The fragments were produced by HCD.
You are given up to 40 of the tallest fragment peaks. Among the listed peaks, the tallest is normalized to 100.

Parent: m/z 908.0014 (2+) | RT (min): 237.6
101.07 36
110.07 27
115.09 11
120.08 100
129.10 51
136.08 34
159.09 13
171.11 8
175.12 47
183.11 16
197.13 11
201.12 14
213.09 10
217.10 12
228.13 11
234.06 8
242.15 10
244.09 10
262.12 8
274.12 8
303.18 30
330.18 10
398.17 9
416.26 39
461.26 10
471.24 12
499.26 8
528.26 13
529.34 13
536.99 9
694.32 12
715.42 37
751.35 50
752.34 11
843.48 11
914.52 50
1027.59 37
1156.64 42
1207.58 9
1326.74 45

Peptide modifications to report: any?
Nope.

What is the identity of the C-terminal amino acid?
R, arginine.

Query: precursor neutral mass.
Neutral mass = 2 × (m/z − 1.00728) = 1813.988 Da.

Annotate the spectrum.
| m/z | ion |
|---|---|
| 175.12 | y1 |
| 303.18 | y2 |
| 416.26 | y3 |
| 529.34 | y4 |
| 715.42 | y5 |
| 843.48 | y6 |
| 914.52 | y7 |
| 1027.59 | y8 |
| 1156.64 | y9 |
| 1326.74 | y11 |
| 228.13 | b3 |
| 471.24 | b6-H2O |
| 528.26 | b7-H2O |
| 171.11 | GL internal |
| 242.15 | IQ internal |
| 262.12 | GGF internal |
| 499.26 | LAQW internal |
| 101.07 | Q immonium |
| 120.08 | F immonium |
| 159.09 | W immonium |

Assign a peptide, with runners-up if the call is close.
GGLGGFGLELAQWLIQR (99%)

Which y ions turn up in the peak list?
y1, y2, y3, y4, y5, y6, y7, y8, y9 and y11.

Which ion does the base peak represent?
The ion F immonium gives the peak at m/z 120.08; it corresponds to the immonium ion of phenylalanine.